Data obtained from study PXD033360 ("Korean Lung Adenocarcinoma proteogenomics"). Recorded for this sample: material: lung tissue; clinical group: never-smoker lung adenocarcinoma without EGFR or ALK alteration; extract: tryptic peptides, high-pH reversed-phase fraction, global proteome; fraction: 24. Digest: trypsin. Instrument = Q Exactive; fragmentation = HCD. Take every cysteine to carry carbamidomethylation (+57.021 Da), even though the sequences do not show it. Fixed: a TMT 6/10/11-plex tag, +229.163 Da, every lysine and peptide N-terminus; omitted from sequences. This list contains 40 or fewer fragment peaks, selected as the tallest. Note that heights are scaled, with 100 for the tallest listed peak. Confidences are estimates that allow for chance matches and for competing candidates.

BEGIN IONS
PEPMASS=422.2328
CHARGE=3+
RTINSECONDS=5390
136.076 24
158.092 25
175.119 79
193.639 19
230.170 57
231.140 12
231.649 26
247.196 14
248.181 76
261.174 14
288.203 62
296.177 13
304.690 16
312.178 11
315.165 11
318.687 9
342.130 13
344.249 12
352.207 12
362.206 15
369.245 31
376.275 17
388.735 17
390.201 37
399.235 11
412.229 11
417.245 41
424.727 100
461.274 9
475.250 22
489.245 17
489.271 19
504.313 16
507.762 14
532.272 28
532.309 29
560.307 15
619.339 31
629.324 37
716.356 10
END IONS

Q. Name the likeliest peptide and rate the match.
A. RYSPDELR
How sure: very strong, 99%
Lower-ranked matches: -

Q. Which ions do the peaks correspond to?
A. 424.73 [b5^2] | 175.12 [y1] | 288.20 [y2] | 230.17 [cleaved tag] | 417.25 [y3] | 629.32 [y5] | 619.34 [b3-NH3] | 532.31 [b2-NH3] | 532.27 [y4] | 158.09 [y1-NH3] | 136.08 [imm(Y)] | 193.64 [b1^2] | 489.25 [b6^2] | 342.13 [internal-PDE] | 315.17 [y5^2] | 399.24 [y3-H2O] | 716.36 [y6] | 318.69 [b3^2]

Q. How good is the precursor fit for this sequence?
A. Theoretical m/z 422.2331; mass error -0.7 ppm.